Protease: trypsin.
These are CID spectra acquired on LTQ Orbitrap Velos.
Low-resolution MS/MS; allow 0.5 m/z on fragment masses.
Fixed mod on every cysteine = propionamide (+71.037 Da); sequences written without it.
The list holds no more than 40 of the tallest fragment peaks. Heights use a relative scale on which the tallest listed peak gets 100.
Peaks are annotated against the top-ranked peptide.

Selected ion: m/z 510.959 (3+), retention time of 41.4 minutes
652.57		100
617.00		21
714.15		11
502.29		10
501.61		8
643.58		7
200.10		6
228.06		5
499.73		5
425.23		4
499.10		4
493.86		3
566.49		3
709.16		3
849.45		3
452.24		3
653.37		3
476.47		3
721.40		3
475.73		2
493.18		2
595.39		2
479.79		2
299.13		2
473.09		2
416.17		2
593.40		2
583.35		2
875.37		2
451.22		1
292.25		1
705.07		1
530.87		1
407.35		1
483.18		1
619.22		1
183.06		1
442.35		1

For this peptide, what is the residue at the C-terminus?
Arginine, written R.

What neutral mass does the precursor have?
1529.855 Da, from (m/z − 1.00728) × 3.

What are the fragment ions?
200.10 is a2; 228.06 is b2; 617.00 is y11^2; 652.57 is y12^2; 709.16 is y13^2

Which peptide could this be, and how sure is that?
{"NLATTFGDKPVIVR": 0.99}

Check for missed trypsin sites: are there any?
Missed sites: 0.

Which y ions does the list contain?
y11, y12 and y13.

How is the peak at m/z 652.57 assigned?
The ion y12^2 gives the peak at m/z 652.57; it corresponds to the last 12 residues (ATTFGDKPVIVR), charge 2+.

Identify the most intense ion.
m/z 652.57 = y12^2; the last 12 residues (ATTFGDKPVIVR), charge 2+.